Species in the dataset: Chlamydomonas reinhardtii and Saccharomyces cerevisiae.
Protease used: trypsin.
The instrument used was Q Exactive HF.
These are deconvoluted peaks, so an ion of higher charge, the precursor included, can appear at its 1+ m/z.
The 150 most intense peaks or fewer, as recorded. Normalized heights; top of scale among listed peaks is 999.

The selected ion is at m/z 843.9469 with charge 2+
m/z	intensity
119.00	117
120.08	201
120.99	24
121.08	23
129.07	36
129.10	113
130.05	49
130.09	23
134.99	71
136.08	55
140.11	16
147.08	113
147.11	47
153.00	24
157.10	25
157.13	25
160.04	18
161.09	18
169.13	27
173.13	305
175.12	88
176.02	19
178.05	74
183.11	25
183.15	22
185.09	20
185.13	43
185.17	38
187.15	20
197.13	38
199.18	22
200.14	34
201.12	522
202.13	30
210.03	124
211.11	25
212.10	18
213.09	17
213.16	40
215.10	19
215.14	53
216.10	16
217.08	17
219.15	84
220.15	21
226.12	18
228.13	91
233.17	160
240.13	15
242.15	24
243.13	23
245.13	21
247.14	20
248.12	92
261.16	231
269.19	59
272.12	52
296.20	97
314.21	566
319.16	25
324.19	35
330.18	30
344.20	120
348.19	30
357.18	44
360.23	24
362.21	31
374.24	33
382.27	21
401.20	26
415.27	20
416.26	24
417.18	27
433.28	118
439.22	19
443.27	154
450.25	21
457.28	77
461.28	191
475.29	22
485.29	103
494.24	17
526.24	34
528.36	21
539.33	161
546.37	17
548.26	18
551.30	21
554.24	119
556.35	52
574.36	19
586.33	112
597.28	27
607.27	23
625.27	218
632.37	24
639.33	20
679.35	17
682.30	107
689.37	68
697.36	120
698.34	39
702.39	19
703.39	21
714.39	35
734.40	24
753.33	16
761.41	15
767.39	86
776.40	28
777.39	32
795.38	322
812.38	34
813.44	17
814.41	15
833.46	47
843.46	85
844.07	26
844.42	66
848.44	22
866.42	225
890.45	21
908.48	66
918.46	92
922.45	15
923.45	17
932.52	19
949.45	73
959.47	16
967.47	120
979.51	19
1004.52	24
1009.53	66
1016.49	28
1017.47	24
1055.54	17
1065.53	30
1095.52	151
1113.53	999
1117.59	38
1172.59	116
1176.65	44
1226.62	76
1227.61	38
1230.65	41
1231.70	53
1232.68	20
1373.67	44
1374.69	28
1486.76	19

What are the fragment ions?
147.08,y1 +Q
248.12,y2 +T
319.16,y3 +A
697.36,y7
812.38,y8 +D
1016.49,y10 +GF
1113.53,y11 +P
1226.62,y12 +L
1373.67,y13 +F
1486.76,y14 +L
201.12,b2 +TV
314.21,b3 +L
461.28,b4 +F
574.36,b5 +L
129.07,y1-H2O
130.05,y1-NH3
679.35,y7-H2O
1095.52,y11-H2O
548.26,y11-H2O 2+
183.11,b2-H2O
296.20,b3-H2O
443.27,b4-H2O
556.35,b5-H2O
173.13,a2
433.28,a4
546.37,a5
157.13,internal IA-CO
185.13,internal IA
185.17,internal VL-CO
213.16,internal VL
233.17,internal LF-CO
242.15,internal AGI
261.16,internal LF
360.23,internal VLF
374.24,internal LFL
417.18,internal PGFD
554.24,internal PGFDH
625.27,internal PGFDHA
120.08,imm. F
121.08,imm. F M+1
202.13,b2 M+1
1374.69,y13 M+1

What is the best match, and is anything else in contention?
TVLFLPGFDHAGIATQ (99%)

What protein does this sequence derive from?
Valine--tRNA ligase, mitochondrial (VAS1, P07806, Saccharomyces cerevisiae), residues 220 to 235.

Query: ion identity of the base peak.
m/z 1113.53 is assigned as y11, that is, the last 11 residues (PGFDHAGIATQ), charge 1+.